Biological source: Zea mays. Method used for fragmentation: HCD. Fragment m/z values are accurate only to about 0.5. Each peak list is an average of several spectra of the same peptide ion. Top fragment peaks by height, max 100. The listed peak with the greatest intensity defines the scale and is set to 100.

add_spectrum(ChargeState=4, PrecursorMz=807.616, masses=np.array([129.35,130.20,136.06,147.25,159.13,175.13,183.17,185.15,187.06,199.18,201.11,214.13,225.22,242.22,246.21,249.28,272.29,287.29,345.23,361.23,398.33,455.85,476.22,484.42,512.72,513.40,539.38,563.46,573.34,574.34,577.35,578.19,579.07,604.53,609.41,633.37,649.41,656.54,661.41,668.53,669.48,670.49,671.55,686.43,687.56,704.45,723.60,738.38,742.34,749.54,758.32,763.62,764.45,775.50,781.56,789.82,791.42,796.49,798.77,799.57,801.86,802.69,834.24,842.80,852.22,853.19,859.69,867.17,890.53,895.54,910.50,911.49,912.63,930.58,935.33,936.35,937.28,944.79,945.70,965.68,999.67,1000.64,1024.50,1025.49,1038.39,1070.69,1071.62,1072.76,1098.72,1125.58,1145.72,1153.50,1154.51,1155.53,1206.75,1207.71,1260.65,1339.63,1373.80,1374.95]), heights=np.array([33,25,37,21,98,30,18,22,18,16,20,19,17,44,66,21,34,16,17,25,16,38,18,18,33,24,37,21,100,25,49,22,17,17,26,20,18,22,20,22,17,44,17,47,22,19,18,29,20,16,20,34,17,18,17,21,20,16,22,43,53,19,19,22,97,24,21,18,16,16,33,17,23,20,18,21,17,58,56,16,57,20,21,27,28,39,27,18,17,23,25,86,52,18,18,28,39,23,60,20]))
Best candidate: REHGEEGDGGEWWSTSGYHASLLLPDDAR
Conf.: firm
Mods: none
Formula: C139H199N41O49
Calculated monoisotopic mass: 3226.4340 Da
Intensity explained: 51%
Cleavages seen: 21 of 28
Residues the ladder does not order: R1-E5, T15-Y18
Fragment annotation:
mz,ion
136.06,imm(Y)
159.13,imm(W)
175.13,y1
246.21,y2
287.29,y5^2
361.23,y3
398.33,b7^2
455.85,b8^2
476.22,y4
484.42,b9^2
512.72,b10^2
539.38,y15^3
573.34,y5
574.34,y5 M+1
577.35,b11^2
604.53,y11^2
609.41,b5
670.49,b12^2
686.43,y6
687.56,y6 M+1
738.38,b6
763.62,b13^2
799.57,y7
852.22,y16^2
895.54,y8-17
910.50,b8
911.49,b8 M+1
912.63,y8
999.67,y9
1000.64,y9 M+1
1024.50,b10
1038.39,y18^2
1070.69,y10
1071.62,y10 M+1
1125.58,a11
1153.50,b11
1154.51,b11 M+1
1207.71,y11
1339.63,b12